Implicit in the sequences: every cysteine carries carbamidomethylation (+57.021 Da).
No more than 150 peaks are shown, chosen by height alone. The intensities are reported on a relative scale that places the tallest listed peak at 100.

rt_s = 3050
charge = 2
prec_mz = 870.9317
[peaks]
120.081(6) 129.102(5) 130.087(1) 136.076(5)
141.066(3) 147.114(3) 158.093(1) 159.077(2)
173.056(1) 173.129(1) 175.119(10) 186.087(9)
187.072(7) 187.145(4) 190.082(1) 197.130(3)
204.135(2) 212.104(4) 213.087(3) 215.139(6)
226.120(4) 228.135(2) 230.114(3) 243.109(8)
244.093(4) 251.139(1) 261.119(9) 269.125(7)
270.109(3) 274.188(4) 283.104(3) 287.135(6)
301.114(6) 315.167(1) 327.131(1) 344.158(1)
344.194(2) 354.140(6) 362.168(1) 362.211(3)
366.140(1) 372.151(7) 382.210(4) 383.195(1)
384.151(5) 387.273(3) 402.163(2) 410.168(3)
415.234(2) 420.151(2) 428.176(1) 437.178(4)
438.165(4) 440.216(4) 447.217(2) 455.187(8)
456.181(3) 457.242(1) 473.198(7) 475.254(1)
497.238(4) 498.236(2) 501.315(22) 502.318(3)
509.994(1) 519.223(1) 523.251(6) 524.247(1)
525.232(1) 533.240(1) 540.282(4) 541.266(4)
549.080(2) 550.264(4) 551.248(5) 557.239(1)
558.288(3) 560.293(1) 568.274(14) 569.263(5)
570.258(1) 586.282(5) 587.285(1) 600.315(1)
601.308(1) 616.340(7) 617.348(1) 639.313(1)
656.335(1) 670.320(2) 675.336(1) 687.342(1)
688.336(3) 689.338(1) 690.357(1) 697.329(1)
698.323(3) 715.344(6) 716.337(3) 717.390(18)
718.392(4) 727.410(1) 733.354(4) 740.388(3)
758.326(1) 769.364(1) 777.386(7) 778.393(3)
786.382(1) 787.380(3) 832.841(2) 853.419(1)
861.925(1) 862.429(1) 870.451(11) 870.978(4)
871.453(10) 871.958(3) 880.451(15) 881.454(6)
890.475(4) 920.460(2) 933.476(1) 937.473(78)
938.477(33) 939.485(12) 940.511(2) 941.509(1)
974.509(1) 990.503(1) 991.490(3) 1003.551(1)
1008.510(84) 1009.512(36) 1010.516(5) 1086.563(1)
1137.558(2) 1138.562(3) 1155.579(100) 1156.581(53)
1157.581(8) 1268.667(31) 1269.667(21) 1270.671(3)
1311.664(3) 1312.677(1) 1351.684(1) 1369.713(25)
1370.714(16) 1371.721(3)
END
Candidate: ADGQTLFAGYTDNLVR
Probability correct: 99%
Not ruled out: none found
Modified residues: none | Elemental formula: C76H117N21O26 | Share of listed intensity explained: 77% | Bond coverage: 14 of 15 | Protein: Small ribosomal subunit protein RACK1 (RACK1, P63244) | Residues: 293-308 | Order not fixed by the main ion series: A1-D2
Fragment assignments:
m/z 120.08: imm(F)
m/z 136.08: imm(Y)
m/z 158.09: y1-NH3
m/z 159.08: a2
m/z 173.06: internal DG
m/z 175.12: y1
m/z 186.09: internal GQ
m/z 187.07: b2
m/z 187.15: internal TL-CO
m/z 197.13: internal TL-H2O
m/z 212.10: internal QT-H2O
m/z 215.14: internal TL
m/z 228.14: internal NL
m/z 230.11: internal QT
m/z 244.09: b3
m/z 269.13: internal GQT-H2O
m/z 274.19: y2
m/z 287.14: internal GQT
m/z 301.11: internal DGQ
m/z 344.16: a4
m/z 354.14: b4-H2O
m/z 372.15: b4
m/z 387.27: y3
m/z 402.16: internal DGQT
m/z 455.19: b5-H2O
m/z 473.20: b5
m/z 501.32: y4
m/z 502.32: y4 iso1
m/z 558.29: a6
m/z 568.27: b6-H2O
m/z 569.26: b6-NH3
m/z 586.28: b6
m/z 587.29: b6 iso1
m/z 616.34: y5
m/z 617.35: y5 iso1
m/z 715.34: b7-H2O
m/z 717.39: y6
m/z 718.39: y6 iso1
m/z 733.35: b7
m/z 740.39: y13-H2O^2+
m/z 786.38: b8-H2O
m/z 861.93: precursor-H2O^2+
m/z 862.43: precursor-NH3^2+
m/z 880.45: y7
m/z 881.45: y7 iso1
m/z 937.47: y8
m/z 938.48: y8 iso1
m/z 939.49: y8 iso2
m/z 990.50: y9-H2O
m/z 991.49: y9-NH3
m/z 1008.51: y9
m/z 1009.51: y9 iso1
m/z 1010.52: y9 iso2
m/z 1137.56: y10-H2O
m/z 1138.56: y10-NH3
m/z 1155.58: y10
m/z 1156.58: y10 iso1
m/z 1157.58: y10 iso2
m/z 1268.67: y11
m/z 1269.67: y11 iso1
m/z 1270.67: y11 iso2
m/z 1369.71: y12
m/z 1370.71: y12 iso1
m/z 1371.72: y12 iso2

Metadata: Source species: Homo sapiens. For these spectra the fragmentation method was HCD.